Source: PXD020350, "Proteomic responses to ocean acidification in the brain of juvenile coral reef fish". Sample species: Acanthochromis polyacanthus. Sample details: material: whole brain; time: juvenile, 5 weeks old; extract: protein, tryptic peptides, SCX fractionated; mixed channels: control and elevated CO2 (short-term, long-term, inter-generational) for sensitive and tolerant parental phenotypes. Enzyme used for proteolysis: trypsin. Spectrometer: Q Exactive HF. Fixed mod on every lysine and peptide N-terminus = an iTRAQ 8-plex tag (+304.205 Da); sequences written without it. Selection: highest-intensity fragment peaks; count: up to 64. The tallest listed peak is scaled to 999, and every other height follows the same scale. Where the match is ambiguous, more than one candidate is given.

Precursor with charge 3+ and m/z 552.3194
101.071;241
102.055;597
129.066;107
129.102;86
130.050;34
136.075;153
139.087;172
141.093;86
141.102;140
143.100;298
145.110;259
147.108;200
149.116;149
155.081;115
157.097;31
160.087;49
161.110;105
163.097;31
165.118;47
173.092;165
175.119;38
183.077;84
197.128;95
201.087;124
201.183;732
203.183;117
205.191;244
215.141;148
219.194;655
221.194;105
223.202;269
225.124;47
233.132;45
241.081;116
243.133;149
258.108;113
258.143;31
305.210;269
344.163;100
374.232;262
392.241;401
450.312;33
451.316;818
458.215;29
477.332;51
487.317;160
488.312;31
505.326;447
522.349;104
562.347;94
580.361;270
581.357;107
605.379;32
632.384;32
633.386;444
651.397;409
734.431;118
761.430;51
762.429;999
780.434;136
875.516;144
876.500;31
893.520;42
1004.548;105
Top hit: SLQELEAEK, probability 0.99
Molecular formula: C58[13C]14H123N17[15N]2O24 | Calculated mass: 1653.9399 Da | Share of listed intensity explained: 49% | Backbone bonds with an ion: 8 of 8 | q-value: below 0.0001 | Source protein: NAD(P) transhydrogenase, mitochondrial (A0A3Q1H1D4) | Residues: 455-463 | Neutral mass: 1653.936 Da | Order taken from the database: none
Labelled peaks: 451.316 = y1; 580.361 = y2; 651.397 = y3; 780.434 = y4; 893.520 = y5; 392.241 = b1; 505.326 = b2; 633.386 = b3; 762.429 = b4; 875.516 = b5; 1004.548 = b6; 562.347 = y2-H2O; 876.500 = y5-NH3; 487.317 = b2-H2O; 477.332 = a2; 734.431 = a4; 101.071 = imm(Q); 102.055 = imm(E); 305.210 = intact tag